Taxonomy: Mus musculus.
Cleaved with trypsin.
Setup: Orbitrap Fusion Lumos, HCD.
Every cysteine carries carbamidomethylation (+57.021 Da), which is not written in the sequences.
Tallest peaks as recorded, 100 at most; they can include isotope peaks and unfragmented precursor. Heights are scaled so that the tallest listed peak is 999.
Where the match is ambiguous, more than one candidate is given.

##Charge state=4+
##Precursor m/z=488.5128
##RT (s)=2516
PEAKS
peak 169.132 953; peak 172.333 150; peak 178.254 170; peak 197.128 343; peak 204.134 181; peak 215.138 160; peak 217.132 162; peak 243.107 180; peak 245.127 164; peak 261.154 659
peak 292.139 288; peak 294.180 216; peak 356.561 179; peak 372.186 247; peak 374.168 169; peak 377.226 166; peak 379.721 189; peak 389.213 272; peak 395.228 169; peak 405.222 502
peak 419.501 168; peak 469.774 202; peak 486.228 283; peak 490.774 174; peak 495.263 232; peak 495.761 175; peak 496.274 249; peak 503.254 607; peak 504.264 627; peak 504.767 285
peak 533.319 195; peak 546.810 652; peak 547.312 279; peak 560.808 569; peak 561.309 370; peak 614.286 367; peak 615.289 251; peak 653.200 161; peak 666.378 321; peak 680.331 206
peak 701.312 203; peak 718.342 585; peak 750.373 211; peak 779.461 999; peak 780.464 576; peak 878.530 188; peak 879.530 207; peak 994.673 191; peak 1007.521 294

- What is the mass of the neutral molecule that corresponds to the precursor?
  By the relation M = (m/z − 1.00728) × 4, M is 1950.022 Da.

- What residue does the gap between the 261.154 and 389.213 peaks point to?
  Subtraction gives 128.059, which matches the residue mass of glutamine (Q) (128.059).

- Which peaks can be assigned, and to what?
  y3	261.154
b9^2	504.264
y5	503.254
y7	718.342
b10^2	560.808
b4	405.222
b10^2 iso1	561.309
y6-NH3	614.286
TL-H2O internal	197.128
b9	1007.521
b3	292.139
b9^2 iso1	504.767
y5-NH3	486.228
y4	389.213
y6-NH3 iso1	615.289
y4-NH3	372.186
b9-H2O^2	495.263
y7-NH3	701.312
b5	533.319
y2	204.134
QN internal	243.107
b9-H2O^2 iso1	495.761
PFE internal	374.168
a4	377.226
PF internal	245.127
PF-CO internal	217.132
TL internal	215.138

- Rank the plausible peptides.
  1. PGHLKPFETLLSQNQGGK (0.99)